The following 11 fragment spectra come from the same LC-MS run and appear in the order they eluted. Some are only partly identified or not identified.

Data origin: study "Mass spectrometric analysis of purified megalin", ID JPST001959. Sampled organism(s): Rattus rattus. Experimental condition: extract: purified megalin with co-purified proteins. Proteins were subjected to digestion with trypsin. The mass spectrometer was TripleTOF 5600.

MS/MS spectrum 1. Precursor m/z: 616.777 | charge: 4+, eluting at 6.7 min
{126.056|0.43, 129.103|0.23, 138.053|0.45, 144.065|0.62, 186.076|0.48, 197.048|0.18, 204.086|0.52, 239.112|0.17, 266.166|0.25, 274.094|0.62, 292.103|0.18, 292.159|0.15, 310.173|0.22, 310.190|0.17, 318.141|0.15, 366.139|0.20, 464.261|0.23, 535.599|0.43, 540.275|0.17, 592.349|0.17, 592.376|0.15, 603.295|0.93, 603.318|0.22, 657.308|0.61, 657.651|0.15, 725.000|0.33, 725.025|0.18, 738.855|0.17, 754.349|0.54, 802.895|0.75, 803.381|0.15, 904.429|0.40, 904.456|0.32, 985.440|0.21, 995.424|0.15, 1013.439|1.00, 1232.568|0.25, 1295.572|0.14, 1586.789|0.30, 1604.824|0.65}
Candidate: KPTHKPC(+57.02)TDTEYK and O-linked sugar of composition HexNAc2Hex1NeuAc1 (+859.307 Da), position not fixed by the fragments
Estimated probability: 0.90
Ion assignments: y2 +YK at 310.173, y4 +TE at 540.275, y8 at 1013.439, y12^2 at 738.855, b4 at 464.261, b5 +K at 592.349, y1-H2O at 129.103, y8-H2O at 995.424, ox HexNAc fragment at 138.053, ox HexNAc fragment at 144.065, ox HexNAc-H2O at 186.076, ox HexNAc at 204.086, ox NeuAc-H2O at 274.094, ox NeuAc at 292.103, ox HexHexNAc at 366.139, Y0^3 at 535.599, Y1^3 at 603.295, Y0^2 at 802.895, Y1^2 at 904.429

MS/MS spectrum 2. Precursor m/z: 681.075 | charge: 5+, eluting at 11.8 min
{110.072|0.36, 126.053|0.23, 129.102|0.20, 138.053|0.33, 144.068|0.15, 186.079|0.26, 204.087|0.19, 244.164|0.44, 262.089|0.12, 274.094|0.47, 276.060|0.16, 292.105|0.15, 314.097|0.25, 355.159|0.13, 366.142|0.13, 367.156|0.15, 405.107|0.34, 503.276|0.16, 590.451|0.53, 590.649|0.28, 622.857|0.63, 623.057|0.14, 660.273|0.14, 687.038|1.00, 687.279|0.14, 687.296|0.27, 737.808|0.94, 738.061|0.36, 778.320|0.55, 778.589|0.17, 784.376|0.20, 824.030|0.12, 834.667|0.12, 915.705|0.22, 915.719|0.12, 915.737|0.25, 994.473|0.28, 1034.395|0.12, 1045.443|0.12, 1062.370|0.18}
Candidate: unidentified

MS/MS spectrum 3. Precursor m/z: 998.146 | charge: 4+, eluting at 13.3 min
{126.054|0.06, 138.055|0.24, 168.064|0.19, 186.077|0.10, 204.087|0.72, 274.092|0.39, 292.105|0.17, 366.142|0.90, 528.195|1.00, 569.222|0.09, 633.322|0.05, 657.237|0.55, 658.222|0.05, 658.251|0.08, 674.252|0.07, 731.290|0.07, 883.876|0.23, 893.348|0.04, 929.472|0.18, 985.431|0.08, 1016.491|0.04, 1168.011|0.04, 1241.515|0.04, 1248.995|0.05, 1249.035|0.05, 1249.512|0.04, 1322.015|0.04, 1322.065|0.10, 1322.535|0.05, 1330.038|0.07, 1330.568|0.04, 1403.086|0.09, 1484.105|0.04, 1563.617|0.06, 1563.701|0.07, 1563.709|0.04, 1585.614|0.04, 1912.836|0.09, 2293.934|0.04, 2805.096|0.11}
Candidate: DGN(+2424.87)C(+57.02)TSPQALC(+57.02)NAR isolated at M+1
Estimated probability: 0.90
Modified residues: an N-glycan of composition HexNAc5Hex6Fuc1NeuAc1 on N3, carbamidomethylation on C4 and carbamidomethylation on C11; Share of listed intensity explained: 78%; Order not shown by the fragments: D1-T5, P7-A9, L10-R14
Ion assignments: y5 at 633.322, y8 +PQA at 929.472, y9 +S at 1016.491, ox HexNAc fragment at 138.055, ox HexNAc-2H2O at 168.064, ox HexNAc-H2O at 186.077, ox HexNAc at 204.087, ox NeuAc-H2O at 274.092, ox NeuAc at 292.105, ox HexHexNAc at 366.142, ox Hex2HexNAc at 528.195, ox HexHexNAcNeuAc at 657.237, Y1^2 at 883.876, Y2^2 at 985.431, Y1+Fuc at 1912.836, Y4 at 2293.934

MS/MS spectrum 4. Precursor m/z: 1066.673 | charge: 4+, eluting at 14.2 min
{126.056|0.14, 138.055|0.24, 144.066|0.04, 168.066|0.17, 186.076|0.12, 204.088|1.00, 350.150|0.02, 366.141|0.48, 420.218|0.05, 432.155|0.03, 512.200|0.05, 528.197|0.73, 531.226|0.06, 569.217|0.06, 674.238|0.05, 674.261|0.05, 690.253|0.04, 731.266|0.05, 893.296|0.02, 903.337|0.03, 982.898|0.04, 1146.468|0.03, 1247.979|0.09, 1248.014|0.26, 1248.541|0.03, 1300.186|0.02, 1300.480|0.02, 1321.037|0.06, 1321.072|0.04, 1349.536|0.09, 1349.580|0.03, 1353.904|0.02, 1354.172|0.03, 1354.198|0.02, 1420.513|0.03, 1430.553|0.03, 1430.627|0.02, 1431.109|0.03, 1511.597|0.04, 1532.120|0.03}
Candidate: VC(+57.02)DGVPDC(+57.02)PEGDDENNVTSGR with an N-glycan of about 1972 Da, composition not settled
Estimated probability: 0.90
Ion assignments: y4 at 420.218, b4 at 432.155, b5 +V at 531.226, b8 +PDC(+57.02) at 903.337, y11-NH3 at 1146.468, ox HexNAc fragment at 138.055, ox HexNAc fragment at 144.066, ox HexNAc-2H2O at 168.066, ox HexNAc-H2O at 186.076, ox HexNAc at 204.088, ox HexHexNAc at 366.141, ox HexHexNAcFuc at 512.200, ox Hex2HexNAc at 528.197, Y1^2 at 1248.014, Y1+Fuc^2 at 1321.037, Y2^2 at 1349.536, Y3^2 at 1430.553, Y4^2 at 1511.597

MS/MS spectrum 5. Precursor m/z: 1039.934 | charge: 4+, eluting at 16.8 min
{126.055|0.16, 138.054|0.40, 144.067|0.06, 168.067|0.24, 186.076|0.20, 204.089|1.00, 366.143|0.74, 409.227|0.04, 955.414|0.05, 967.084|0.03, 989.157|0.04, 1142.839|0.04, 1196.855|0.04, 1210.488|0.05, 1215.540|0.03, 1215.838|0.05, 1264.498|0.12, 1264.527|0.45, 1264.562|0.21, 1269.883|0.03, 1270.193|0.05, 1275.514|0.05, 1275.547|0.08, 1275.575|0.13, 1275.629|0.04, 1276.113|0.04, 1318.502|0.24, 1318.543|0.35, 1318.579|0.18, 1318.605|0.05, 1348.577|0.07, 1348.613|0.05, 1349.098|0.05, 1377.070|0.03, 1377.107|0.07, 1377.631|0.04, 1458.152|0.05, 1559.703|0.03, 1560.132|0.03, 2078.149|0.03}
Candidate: unidentified

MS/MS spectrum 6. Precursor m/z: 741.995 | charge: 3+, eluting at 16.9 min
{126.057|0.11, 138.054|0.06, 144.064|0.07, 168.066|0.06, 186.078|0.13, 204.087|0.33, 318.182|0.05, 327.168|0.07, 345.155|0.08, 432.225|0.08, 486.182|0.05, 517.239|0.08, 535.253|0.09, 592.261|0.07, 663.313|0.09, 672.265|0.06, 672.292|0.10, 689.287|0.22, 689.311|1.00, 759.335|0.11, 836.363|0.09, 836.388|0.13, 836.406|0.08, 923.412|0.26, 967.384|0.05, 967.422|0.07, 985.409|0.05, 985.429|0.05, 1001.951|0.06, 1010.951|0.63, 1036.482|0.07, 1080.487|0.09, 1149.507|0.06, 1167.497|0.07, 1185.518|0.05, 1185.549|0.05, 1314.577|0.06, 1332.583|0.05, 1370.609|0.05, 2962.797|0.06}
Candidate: EPPTQQC(+57.02)GSLSFPC(+57.02)NNGK, carrying O-linked sugar of composition HexNAc1 (+203.079 Da) at an undetermined site
Estimated probability: 0.90
Ion assignments: y3 +NGK at 318.182, y4 +N at 432.225, y5 +C(+57.02) at 592.261, y6 +P at 689.311, y6^2 at 345.155, y7 +F at 836.363, y8 +S at 923.412, y9 +L at 1036.482, b9 at 985.409, b11 +LS at 1185.518, b12 +F at 1332.583, y6-NH3 at 672.265, b5-H2O at 535.253, b6-H2O at 663.313, b9-H2O at 967.384, b10-H2O at 1080.487, b11-H2O at 1167.497, b12-H2O at 1314.577, ox HexNAc fragment at 138.054, ox HexNAc fragment at 144.064, ox HexNAc-2H2O at 168.066, ox HexNAc-H2O at 186.078, ox HexNAc at 204.087, Y0^2 at 1010.951, int PTQ at 327.168, int PC(+57.02)NN at 486.182

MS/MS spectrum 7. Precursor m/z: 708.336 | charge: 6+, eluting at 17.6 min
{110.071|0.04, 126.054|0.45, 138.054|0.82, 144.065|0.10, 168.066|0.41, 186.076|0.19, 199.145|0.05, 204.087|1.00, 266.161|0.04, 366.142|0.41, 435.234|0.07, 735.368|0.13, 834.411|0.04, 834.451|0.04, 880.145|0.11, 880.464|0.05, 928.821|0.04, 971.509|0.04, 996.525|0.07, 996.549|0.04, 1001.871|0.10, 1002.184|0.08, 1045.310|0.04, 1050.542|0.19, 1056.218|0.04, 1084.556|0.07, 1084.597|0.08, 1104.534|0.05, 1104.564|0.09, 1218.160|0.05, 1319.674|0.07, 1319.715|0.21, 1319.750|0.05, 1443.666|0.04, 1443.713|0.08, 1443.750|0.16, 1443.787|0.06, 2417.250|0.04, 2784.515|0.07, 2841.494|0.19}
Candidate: VVLVN(+1809.67)TTHKPFDIHVYHPYR
Estimated probability: 0.90
Modified residues: an N-glycan of composition HexNAc5Hex4Fuc1 on N5; Share of listed intensity explained: 67%; Order not shown by the fragments: L3-K9, P10-D12, I13-H14, Y16-H17, P18-R20
Ion assignments: y3 +PYR at 435.234, y5 +YH at 735.368, y6 +V at 834.411, y8 +IH at 1084.556, y11 +PFD at 1443.713, b2 +VV at 199.145, ox HexNAc fragment at 138.054, ox HexNAc fragment at 144.065, ox HexNAc-2H2O at 168.066, ox HexNAc-H2O at 186.076, ox HexNAc at 204.087, ox HexHexNAc at 366.142, Y1^3 at 880.145, Y1+Fuc^3 at 928.821, Y2+Fuc^3 at 996.525, Y0^2 at 1218.160, Y1^2 at 1319.674, Y2 at 2841.494, int HK at 266.161, imm. H at 110.071

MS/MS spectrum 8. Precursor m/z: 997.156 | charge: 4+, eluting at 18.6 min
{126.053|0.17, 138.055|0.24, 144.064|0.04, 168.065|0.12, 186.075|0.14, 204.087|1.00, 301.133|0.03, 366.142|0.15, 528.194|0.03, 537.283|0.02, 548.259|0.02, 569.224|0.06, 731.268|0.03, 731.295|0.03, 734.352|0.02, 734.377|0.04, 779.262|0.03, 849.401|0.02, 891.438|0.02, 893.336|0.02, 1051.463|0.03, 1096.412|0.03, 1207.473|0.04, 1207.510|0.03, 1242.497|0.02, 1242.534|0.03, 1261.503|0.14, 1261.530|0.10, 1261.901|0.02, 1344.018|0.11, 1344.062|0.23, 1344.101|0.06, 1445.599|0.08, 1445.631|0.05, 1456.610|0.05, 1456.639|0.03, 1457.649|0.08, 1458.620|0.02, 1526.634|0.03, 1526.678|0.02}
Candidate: HYSC(+57.02)AC(+57.02)PSGWNLSDDSVNC(+57.02)VR carrying about 1502 Da of N-glycan of unsettled composition
Estimated probability: 0.90
Ion assignments: y4 at 548.259, y6 +SV at 734.352, y7 +D at 849.401, y9 +SD at 1051.463, b2 +HY at 301.133, b6 at 779.262, y11-NH3 at 1261.530, ox HexNAc fragment at 138.055, ox HexNAc fragment at 144.064, ox HexNAc-2H2O at 168.065, ox HexNAc-H2O at 186.075, ox HexNAc at 204.087, ox HexHexNAc at 366.142, ox Hex2HexNAc at 528.194, Y0^2 at 1242.497, Y1^2 at 1344.062, Y2^2 at 1445.599, Y3^2 at 1526.634

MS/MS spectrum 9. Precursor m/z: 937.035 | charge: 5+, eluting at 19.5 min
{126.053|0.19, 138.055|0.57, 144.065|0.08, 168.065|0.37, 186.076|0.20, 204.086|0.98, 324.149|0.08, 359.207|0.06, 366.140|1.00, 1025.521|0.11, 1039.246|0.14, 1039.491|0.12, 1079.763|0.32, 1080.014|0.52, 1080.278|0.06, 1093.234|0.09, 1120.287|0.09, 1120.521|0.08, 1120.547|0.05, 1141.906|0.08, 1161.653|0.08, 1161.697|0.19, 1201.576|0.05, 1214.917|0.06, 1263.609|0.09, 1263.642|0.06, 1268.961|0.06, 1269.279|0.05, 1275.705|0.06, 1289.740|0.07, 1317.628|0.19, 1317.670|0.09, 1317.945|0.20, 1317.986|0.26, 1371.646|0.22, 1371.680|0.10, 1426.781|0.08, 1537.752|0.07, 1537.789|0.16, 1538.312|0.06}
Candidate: WHGGN(+1809.67)QSVVMYSVHQPLGITAIHPSR
Estimated probability: 0.90
Modified residues: an N-glycan of composition HexNAc5Hex4Fuc1 on N5; Share of listed intensity explained: 52%; Order not shown by the fragments: W1-H2, G3-V13, P16-H23, P24-R26
Ion assignments: y3 +PSR at 359.207, y11 at 1161.653, y12 +Q at 1289.740, y13 +H at 1426.781, b2 +WH at 324.149, ox HexNAc fragment at 138.055, ox HexNAc fragment at 144.065, ox HexNAc-2H2O at 168.065, ox HexNAc-H2O at 186.076, ox HexNAc at 204.086, ox HexHexNAc at 366.140, Y1^3 at 1025.521, Y2+Fuc^3 at 1141.906, Y1^2 at 1537.752

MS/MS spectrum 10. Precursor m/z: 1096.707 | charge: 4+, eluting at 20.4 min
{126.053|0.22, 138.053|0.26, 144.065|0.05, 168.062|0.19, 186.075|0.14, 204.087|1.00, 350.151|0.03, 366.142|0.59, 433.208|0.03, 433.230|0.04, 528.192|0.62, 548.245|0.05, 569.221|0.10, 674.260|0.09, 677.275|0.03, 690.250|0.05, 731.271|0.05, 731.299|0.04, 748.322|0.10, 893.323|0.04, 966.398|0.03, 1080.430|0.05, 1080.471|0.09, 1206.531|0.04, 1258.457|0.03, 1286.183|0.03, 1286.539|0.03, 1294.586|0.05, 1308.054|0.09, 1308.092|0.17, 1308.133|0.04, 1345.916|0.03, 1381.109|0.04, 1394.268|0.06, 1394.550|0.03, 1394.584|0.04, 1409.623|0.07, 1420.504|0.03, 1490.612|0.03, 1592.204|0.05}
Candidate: IYYSDFSNQTINSMAEDGSNR with an N-glycan of about 1972 Da, composition not settled
Estimated probability: 0.90
Ion assignments: y4 at 433.208, y5 +D at 548.245, y6 +E at 677.275, y7 +A at 748.322, y9 +SM at 966.398, y10 +N at 1080.430, y12 +TI at 1294.586, y7-NH3 at 731.299, ox HexNAc fragment at 138.053, ox HexNAc fragment at 144.065, ox HexNAc-H2O at 186.075, ox HexNAc at 204.087, ox HexHexNAc at 366.142, ox Hex2HexNAc at 528.192, Y0^2 at 1206.531, Y1^2 at 1308.054, Y1+Fuc^2 at 1381.109, Y2^2 at 1409.623, Y3^2 at 1490.612

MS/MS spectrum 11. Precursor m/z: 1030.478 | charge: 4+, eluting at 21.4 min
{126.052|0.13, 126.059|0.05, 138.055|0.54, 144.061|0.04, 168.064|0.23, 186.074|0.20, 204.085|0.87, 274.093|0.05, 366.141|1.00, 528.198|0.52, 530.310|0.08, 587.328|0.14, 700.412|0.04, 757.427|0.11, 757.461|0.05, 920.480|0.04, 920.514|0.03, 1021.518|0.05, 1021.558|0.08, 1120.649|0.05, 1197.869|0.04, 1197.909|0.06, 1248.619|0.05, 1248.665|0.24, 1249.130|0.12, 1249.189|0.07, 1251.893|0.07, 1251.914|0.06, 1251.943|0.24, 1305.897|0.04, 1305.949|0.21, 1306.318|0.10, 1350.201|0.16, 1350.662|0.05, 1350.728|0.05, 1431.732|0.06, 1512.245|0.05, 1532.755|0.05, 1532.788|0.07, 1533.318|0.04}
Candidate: IKPDGSNFTNVVTYGIGANGIR, glycosylated (about 1826 Da of glycan, composition uncertain)
Estimated probability: 0.90
Ion assignments: y5 at 530.310, y6 +G at 587.328, y7 +I at 700.412, y8 +G at 757.427, y9 +Y at 920.480, y10 +T at 1021.558, ox HexNAc fragment at 138.055, ox HexNAc-2H2O at 168.064, ox HexNAc-H2O at 186.074, ox HexNAc at 204.085, ox HexHexNAc at 366.141, ox Hex2HexNAc at 528.198, Y1^2 at 1248.619, Y2^2 at 1350.201, Y4^2 at 1512.245, Y1^2+i at 1249.130